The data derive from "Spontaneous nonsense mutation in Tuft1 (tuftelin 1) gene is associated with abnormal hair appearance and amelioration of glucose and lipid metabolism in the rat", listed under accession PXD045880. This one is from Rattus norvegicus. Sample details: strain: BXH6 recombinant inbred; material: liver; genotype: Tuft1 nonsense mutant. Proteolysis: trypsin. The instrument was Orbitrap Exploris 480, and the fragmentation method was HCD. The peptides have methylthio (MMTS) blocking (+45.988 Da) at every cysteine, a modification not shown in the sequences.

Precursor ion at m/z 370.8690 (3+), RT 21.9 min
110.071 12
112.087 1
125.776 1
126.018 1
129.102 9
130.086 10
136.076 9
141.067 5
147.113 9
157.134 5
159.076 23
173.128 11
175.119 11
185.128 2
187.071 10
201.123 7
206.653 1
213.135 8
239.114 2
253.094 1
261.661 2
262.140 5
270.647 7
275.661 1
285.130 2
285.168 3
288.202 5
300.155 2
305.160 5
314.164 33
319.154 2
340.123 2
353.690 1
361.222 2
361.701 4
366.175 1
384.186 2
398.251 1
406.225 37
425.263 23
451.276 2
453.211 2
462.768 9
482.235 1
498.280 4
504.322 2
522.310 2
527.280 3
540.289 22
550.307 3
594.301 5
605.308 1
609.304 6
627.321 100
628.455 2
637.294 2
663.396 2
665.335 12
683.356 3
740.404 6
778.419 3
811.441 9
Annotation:
147.113: y1+ +K
262.140: y2+ +D
527.280: y5+ +PPA
740.404: y7+ +GR
811.441: y8+ +A
406.225: y8++
462.768: y9++ +I
498.280: y10++ +A
187.071: b2+ +DA
300.155: b3+ +I
778.419: b8+
129.102: y1-H2O+
130.086: y1-NH3+
361.701: y7-H2O++
159.076: a2+
285.168: int AGR
398.251: int IAGR
112.087: immonium R-NH3
Peptide call: DAIAGRPPADK (very strong, 99%)
PTMs: none | Chemical formula: C47H79N15O16 | Monoisotopic mass: 1109.5829 Da | Error: +2.0 ppm | Intensity explained: 31% | Cleavages seen: 8 of 10 | Residues whose order the peaks leave open: G5-R6